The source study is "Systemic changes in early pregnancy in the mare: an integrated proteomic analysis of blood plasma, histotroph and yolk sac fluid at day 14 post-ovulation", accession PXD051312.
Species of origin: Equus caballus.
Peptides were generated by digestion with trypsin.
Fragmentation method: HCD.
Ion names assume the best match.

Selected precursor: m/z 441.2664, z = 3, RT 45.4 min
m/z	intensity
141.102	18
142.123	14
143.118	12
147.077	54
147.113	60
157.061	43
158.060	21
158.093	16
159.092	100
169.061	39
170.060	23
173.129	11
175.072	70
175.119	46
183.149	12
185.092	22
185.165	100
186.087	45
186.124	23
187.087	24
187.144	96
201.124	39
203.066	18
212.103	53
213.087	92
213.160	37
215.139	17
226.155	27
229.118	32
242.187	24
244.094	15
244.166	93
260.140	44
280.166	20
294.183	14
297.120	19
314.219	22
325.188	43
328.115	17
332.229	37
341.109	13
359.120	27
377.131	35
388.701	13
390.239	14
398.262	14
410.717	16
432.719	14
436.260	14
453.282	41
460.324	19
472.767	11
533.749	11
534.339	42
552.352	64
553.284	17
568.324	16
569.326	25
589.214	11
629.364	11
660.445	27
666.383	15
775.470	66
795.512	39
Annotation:
  147.113 y1 +K
  244.166 y2 +P
  795.512 y7
  398.262 y7^2
  213.160 b2 +IV
  226.155 y2-H2O
  185.165 a2
Leading candidate: IVEGQPNLKVPK - 90%
PTMs: none
Formula: C60H104N16O17
Theoretical neutral mass: 1320.7765 Da
Mass error: +0.6 ppm
Matched intensity: 18%
Bonds covered: 4 of 11
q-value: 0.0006
Measured neutral mass: 1320.777 Da
Order not fixed by the main ion series: I1-V2, E3-Q5, P6-V10